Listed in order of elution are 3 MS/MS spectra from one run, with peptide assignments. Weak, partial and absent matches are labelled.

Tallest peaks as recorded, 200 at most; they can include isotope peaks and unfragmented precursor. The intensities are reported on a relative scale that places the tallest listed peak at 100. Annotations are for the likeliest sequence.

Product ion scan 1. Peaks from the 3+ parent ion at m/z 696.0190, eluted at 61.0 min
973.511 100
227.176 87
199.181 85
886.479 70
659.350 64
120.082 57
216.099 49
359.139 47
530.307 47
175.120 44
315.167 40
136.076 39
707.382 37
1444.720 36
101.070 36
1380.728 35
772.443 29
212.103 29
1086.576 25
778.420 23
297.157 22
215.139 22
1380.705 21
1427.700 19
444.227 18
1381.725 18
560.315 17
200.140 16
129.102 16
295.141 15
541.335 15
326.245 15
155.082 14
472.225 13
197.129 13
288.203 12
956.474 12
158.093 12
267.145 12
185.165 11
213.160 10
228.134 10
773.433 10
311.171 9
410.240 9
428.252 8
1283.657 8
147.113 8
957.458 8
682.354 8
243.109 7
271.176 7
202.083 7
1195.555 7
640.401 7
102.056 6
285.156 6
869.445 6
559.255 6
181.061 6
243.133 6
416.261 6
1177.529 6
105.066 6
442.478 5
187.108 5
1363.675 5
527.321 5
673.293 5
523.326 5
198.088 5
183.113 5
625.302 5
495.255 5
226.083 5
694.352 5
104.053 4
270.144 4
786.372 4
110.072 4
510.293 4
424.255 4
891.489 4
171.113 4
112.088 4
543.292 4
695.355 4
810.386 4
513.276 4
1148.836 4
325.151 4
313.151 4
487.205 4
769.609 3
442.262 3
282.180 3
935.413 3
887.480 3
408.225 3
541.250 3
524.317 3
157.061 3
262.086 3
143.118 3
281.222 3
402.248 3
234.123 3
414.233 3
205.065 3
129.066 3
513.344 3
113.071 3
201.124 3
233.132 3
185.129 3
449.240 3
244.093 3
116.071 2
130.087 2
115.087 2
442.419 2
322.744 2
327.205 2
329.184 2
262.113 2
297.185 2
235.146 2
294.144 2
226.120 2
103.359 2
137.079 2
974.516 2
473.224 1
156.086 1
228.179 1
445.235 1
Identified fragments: 175.120 y1+ +R, 288.203 y2+ +L, 402.248 y4+ +GG, 560.315 y6+ +GT, 707.382 y7+ +F, 778.420 y8+ +A, 891.489 y9+ +L, 243.133 b2+ +EL, 487.205 b4+ +ED, 541.250 b8++, 1195.555 b9+ +N, 956.474 b17++, 158.093 y1-NH3+, 271.176 y2-NH3+, 543.292 y6-NH3+, 625.302 b5-H2O+, 313.151 b5-H2O++, 935.413 b7-H2O+, 1177.529 b9-H2O+, 102.056 a1+, 215.139 a2+, 198.088 internal GTG-H2O, 216.099 internal GTG, 228.134 internal GGL, 329.184 internal TGGL, 101.070 immonium Q, 112.088 immonium R-NH3, 120.082 immonium F, 136.076 immonium Y, 137.079 immonium Y M+1
Possible peptides:
1. ELEDRFYQNLAFGTGGLR, firm, 99%
Precursor mass error: +3.5 ppm
Looks chimeric with: ILVSQVPGGM[Oxidation]LSNLENQLR, charge 3, m/z 695.38; its peaks: 227.176 b2+, 326.245 b3+, 416.261 y3+, 530.307 y4+, 541.335 b5+, 640.401 b6+, 659.350 y5+, 886.479 y7+, 973.511 y8+, 1444.720 y13+

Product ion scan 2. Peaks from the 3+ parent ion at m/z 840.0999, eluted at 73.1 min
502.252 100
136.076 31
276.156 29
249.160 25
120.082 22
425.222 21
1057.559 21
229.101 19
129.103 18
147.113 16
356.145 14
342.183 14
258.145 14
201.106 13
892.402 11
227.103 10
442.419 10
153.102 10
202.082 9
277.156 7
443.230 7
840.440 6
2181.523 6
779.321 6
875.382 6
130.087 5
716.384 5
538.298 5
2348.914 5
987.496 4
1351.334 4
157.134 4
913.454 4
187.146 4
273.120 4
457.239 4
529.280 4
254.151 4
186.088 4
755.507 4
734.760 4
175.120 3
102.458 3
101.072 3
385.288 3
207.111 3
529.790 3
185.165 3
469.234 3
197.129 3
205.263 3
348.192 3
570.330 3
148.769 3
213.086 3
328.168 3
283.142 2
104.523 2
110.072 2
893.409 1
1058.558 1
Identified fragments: 147.113 y1+ +K, 276.156 y2+ +E, 502.252 y4+ +PE, 716.384 y6+ +TI, 1057.559 y9+ +PML, 529.280 y9++, 277.156 b2+ +IY, 348.192 b3+ +A, 779.321 b7+, 892.402 b8+ +L, 129.103 y1-H2O+, 130.087 y1-NH3+, 258.145 y2-H2O+, 875.382 b8-NH3+, 249.160 a2+, 186.088 internal AN, 201.106 internal PM-CO, 202.082 internal SN, 227.103 internal PE, 229.101 internal PM, 273.120 internal SNA, 283.142 internal NAP, 342.183 internal PML, 356.145 internal PEE, 443.230 internal PMLT, 136.076 immonium Y, 893.409 b8+ M+1, 1058.558 y9+ M+1
Possible peptides:
1. IYANDSDLLAISNAPMLTIPEEK, good, 90%
Precursor mass error: +4.2 ppm

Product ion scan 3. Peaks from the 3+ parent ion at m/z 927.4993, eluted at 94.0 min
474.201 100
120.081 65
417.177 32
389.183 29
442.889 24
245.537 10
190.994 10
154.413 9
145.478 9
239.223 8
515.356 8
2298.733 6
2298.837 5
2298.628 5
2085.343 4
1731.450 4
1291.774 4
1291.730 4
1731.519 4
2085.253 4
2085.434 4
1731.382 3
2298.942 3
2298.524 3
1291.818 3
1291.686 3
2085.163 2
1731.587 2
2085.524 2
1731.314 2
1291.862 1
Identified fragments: 515.356 y5+, 1291.774 y13+, 417.177 b4+, 474.201 b5+ +G, 389.183 a4+, 120.081 immonium F
Possible peptides:
1. [Gln->pyro-Glu]-QTGFGMLASGSVQEIIDLGGIAHLAAIK, tentative, 60%

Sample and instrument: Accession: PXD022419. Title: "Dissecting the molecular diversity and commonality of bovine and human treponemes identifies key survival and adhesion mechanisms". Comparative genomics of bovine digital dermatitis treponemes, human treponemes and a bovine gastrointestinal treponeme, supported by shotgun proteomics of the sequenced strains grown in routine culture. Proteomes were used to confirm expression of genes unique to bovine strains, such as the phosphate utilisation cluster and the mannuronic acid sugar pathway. Recorded for this sample: material: cell pellet. Digested with trypsin. Measurements were performed with Q Exactive as the instrument.